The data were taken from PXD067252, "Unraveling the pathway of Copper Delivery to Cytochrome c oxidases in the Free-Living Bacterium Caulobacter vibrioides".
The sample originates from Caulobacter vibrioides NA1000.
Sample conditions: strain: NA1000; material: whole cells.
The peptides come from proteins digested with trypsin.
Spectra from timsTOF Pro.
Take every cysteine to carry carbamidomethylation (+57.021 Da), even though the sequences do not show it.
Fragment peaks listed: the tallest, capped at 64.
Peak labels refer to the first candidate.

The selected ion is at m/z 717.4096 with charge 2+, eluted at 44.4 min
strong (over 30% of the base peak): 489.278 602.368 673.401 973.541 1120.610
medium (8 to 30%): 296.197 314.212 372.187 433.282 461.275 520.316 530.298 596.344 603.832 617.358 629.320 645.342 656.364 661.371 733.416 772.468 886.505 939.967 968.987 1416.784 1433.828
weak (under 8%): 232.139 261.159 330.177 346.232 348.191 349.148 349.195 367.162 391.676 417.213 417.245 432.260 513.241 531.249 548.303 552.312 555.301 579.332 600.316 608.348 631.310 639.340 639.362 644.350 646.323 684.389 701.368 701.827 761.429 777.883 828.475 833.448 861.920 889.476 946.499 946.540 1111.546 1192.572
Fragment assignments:
232.139 → y2
261.159 → int LF
296.197 → b3-H2O
314.212 → b3
348.191 → int SLF
372.187 → int SNVA
432.260 → y4
433.282 → a4
461.275 → b4
489.278 → y5
520.316 → a5
530.298 → b5-H2O
548.303 → b5
602.368 → y6
608.348 → y12-H2O++
617.358 → y12++
644.350 → b6-H2O
656.364 → y7-NH3
673.401 → y7
761.429 → b7
772.468 → y8
886.505 → y9
973.541 → y10
1120.610 → y11
Shortlist: {"LSLFSNVALGSLGR": "99%"}
Mods: none; Chemical formula: C64H108N18O19; Error: +0.6 ppm; Matched intensity: 62%; Cleavages seen: 10 of 13; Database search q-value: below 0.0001; Species: Caulobacter vibrioides; Observed mass: 1432.805 Da